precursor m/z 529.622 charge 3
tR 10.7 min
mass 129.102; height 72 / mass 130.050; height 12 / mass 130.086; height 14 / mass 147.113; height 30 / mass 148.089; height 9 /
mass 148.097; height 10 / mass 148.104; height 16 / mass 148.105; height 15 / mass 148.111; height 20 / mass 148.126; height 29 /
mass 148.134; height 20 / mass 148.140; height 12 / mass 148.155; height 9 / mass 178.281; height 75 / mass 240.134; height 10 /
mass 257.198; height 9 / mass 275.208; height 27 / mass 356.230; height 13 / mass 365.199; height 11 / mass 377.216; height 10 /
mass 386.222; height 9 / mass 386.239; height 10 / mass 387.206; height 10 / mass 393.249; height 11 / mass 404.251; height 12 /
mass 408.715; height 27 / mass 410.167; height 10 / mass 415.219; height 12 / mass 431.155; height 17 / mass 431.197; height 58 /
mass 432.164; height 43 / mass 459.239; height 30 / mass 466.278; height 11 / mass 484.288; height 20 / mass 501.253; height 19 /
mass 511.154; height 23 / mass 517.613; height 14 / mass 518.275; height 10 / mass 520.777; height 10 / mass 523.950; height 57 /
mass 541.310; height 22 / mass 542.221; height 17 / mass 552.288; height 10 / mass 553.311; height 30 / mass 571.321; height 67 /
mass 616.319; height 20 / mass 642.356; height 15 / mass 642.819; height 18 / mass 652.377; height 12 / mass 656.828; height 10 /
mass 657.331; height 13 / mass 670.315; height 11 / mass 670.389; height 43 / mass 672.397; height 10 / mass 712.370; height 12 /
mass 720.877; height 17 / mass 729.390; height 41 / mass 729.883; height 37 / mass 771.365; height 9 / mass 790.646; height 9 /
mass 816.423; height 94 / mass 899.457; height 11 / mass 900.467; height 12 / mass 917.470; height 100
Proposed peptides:
1) KGAVGASVTSSTHEKK (99%)
Chemical formula: C66H115N21O24; Monoisotopic mass: 1585.8424 Da; Cleavages seen: 12 of 15; Organism: Homo sapiens; Order not shown by the fragments: G2-V4, G5-A6
Fragment annotation:
y1+ +K	147.113
y2+ +K	275.208
y3+ +E	404.251
y4+ +H	541.310
y5+ +T	642.356
y6+ +S	729.390
y6++	365.199
y7+ +S	816.423
y7++	408.715
y8+ +T	917.470
y8++	459.239
y10++ +SV	552.288
y12++ +GA	616.319
y15++ +GAV	729.883
b4+	356.230
b6+ +GA	484.288
b7+ +S	571.321
b8+ +V	670.389
b9++ +T	386.222
b14++	656.828
b15++ +K	720.877
y1-H2O+	129.102
y1-NH3+	130.086
y2-H2O+	257.198
y3-H2O+	386.239
y6-NH3+	712.370
y8-H2O+	899.457
b3-NH3+	240.134
b6-H2O+	466.278
b7-H2O+	553.311
b8-H2O+	652.377
b9-H2O++	377.216
precursor-NH3+++	523.950
b14++ M+1	657.331
y8-H2O+ M+1	900.467

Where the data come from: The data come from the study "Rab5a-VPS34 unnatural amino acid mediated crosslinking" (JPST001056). Sample source (organism): Homo sapiens. Sample details: material: SDS-PAGE gel band of crosslinked product (~126 kDa); treatment: crosslinking with Rab5a(Q79L)-GTP carrying BrCO6K at position 84; crosslinking partner: VPS34 complex II. Protein cleavage by trypsin. Instrument = Orbitrap Fusion Lumos.